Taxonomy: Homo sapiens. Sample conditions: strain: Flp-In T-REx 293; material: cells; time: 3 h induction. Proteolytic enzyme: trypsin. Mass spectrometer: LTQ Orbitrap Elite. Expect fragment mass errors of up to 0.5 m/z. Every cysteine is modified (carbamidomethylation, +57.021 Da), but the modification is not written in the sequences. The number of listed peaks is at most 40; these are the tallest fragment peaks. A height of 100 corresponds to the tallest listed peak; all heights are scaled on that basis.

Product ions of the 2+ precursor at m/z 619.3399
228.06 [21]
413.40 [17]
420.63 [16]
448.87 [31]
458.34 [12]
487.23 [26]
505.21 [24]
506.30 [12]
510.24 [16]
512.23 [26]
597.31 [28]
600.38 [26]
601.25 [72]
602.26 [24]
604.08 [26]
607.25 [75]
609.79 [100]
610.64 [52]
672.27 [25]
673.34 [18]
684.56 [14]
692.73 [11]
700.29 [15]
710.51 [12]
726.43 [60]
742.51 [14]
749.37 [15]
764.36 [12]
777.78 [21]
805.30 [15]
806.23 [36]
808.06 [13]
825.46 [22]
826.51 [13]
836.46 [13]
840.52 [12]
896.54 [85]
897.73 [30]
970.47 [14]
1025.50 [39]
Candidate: VIEAVSEELSR[Label:13C(6)] - 0.99
PTMs: a heavy SILAC label on R11; Chemical formula: C46[13C]6H90N14O20; Monoisotopic mass: 1236.6657 Da; Precursor mass error: -0.4 ppm; Protein match: Exocyst complex component 2 (EXOC2, Q96KP1); Organism: Homo sapiens
Peak annotations:
228.06 [21] ?
413.40 [17] b4 or y7²⁺
420.63 [16] ?
448.87 [31] y8²⁺
458.34 [12] ?
487.23 [26] ?
505.21 [24] ?
506.30 [12] ?
510.24 [16] y4
512.23 [26] b5
597.31 [28] ?
600.38 [26] ?
601.25 [72] ?
602.26 [24] ?
604.08 [26] ?
607.25 [75] ?
609.79 [100] ?
610.64 [52] ?
672.27 [25] ?
673.34 [18] ?
684.56 [14] ?
692.73 [11] ?
700.29 [15] ?
710.51 [12] ?
726.43 [60] y6
742.51 [14] ?
749.37 [15] ?
764.36 [12] ?
777.78 [21] ?
805.30 [15] ?
806.23 [36] ?
808.06 [13] ?
825.46 [22] y7
826.51 [13] y7+i
836.46 [13] ?
840.52 [12] ?
896.54 [85] y8
897.73 [30] y8+i
970.47 [14] b9
1025.50 [39] y9